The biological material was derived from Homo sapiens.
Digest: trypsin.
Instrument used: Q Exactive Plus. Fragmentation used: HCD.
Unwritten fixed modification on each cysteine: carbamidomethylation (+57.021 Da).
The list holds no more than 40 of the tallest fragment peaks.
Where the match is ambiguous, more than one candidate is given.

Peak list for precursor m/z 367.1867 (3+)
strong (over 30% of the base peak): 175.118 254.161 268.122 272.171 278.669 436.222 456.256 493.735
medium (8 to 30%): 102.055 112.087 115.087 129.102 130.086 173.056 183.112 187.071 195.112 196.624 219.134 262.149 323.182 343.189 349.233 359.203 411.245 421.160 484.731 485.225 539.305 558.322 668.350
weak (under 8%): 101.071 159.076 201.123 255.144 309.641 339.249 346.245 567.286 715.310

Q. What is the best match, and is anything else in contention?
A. LDGEEQRPR (very strong, 99%)

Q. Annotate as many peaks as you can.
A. 436.222 [y(7) 2+]; 493.735 [y(8) 2+]; 254.161 [y(2)-H2O]; 278.669 [y(4) 2+]; 272.171 [y(2)]; 175.118 [y(1)]; 102.055 [E immonium]; 485.225 [y(8)-NH3 2+]; 668.350 [y(5)-NH3]; 112.087 [R-NH3 immonium]; 539.305 [y(4)-NH3]; 343.189 [y(5) 2+]; 187.071 [int(GE)]; 484.731 [y(8)-H2O 2+]; 411.245 [y(3)-NH3]; 173.056 [int(DG)]; 101.071 [Q immonium]; 201.123 [a(2)]; 159.076 [int(GE-CO)]; 255.144 [y(2)-NH3]

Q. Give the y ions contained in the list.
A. y1, y2, y4, y5, y7 and y8.